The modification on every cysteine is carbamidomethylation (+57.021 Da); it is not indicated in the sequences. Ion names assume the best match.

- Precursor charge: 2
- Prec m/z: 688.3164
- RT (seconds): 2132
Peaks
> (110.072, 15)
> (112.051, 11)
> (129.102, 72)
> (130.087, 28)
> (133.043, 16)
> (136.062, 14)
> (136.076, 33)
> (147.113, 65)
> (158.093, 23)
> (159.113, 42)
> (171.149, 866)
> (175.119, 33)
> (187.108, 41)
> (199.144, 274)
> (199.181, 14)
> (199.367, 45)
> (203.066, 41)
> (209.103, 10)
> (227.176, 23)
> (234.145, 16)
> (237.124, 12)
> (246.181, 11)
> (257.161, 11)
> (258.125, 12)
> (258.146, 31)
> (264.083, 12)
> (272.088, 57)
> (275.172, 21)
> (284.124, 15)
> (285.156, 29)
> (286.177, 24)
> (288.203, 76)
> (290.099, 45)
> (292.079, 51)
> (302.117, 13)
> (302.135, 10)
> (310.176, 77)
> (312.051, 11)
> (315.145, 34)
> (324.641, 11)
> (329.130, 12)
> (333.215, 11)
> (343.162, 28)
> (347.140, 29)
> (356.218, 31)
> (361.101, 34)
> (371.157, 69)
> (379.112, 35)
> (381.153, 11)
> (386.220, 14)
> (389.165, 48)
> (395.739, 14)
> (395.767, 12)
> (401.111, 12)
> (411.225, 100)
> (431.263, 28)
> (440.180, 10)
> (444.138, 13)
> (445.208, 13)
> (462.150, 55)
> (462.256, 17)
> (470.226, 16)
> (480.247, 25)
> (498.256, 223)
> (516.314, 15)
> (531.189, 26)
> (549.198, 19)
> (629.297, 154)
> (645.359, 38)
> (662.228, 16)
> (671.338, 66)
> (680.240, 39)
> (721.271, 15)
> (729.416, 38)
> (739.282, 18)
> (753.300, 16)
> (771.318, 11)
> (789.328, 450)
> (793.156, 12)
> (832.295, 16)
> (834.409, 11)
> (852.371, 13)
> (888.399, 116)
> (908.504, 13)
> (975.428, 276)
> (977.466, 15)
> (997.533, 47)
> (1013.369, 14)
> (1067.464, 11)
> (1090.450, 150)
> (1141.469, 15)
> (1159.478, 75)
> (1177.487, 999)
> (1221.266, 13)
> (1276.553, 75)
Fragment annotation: y10 1177.487; a2 171.149; y6 789.328; y8 975.428; b2 199.144; y4 498.256; y5 629.297; y9 1090.450; y7 888.399; y3 411.225; y2 310.176; y10-H2O 1159.478; y11 1276.553; y1-H2O 129.102; y1 147.113; internal SDS-H2O 272.088; internal CM 292.079; internal VSDS 389.165; internal SDS 290.099; internal VS-CO 159.113; internal SD 203.066; internal VS 187.108; internal CMS 379.112; internal CMS-H2O 361.101; imm. Y 136.076; internal SVC 347.140; y1-NH3 130.087; y4-H2O 480.247; b3 286.177; imm. C(cam) 133.043; b5-H2O 470.226; internal VSD-H2O 284.124; internal CM-CO 264.083; internal SVC-H2O 329.130; y6-H2O 771.318; internal VSD 302.135
Proposed peptides:
  VVSDSVCMSTYK: very strong
Mods: only the fixed ones
Chemical formula: C57H94N14O21S2
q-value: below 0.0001
Source protein: Putative dehydrogenase (yggP, A0A0B7GXW2)
Protein positions: 33-44

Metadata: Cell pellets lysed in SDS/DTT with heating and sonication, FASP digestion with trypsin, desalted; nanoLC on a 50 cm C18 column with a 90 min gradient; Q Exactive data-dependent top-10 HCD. Sample conditions: organism: Treponema phagedenis; material: cell pellet. The digesting enzyme was trypsin. MS used: Q Exactive.